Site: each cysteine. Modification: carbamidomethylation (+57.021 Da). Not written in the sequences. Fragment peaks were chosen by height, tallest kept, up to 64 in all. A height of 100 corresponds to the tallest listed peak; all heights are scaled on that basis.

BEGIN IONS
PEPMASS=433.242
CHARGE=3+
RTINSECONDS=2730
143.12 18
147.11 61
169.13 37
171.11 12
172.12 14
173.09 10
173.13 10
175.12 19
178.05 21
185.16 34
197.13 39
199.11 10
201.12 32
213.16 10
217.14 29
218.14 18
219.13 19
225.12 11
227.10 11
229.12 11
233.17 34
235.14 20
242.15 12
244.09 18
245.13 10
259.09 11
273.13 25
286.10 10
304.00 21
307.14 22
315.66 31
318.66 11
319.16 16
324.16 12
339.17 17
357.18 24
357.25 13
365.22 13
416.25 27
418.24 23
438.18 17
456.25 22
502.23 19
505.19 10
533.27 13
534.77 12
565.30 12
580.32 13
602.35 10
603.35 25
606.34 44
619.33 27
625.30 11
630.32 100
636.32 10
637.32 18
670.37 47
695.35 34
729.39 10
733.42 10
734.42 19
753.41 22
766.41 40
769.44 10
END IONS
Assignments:
  147.11 y1
  185.16 a2
  213.16 b2
  315.66 y5++
  357.18 internal-LQD
  418.24 y3
  456.25 b4
  533.27 y4
  534.77 y9-NH3++
  630.32 y5
  729.39 y6
Proposed peptide: VLQDLVPDDRK (confident, 99%)
Elemental formula: C56H96N16O19; Calculated mass: 1296.7038 Da; Backbone bonds with an ion: 7 of 10; From protein: Zinc finger protein 512 (ZNF512, A4FV61); Residues: 367-377; Precursor neutral mass: 1296.704 Da; Residues the ladder does not order: V1-L2, Q3-D4, D9-R10

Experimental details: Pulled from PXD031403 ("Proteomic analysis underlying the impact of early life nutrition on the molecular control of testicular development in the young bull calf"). The sample analysed here came from Bos taurus. Sample details: material: testes parenchyma. Proteins were subjected to digestion with trypsin. Run on Q Exactive, fragmented with HCD.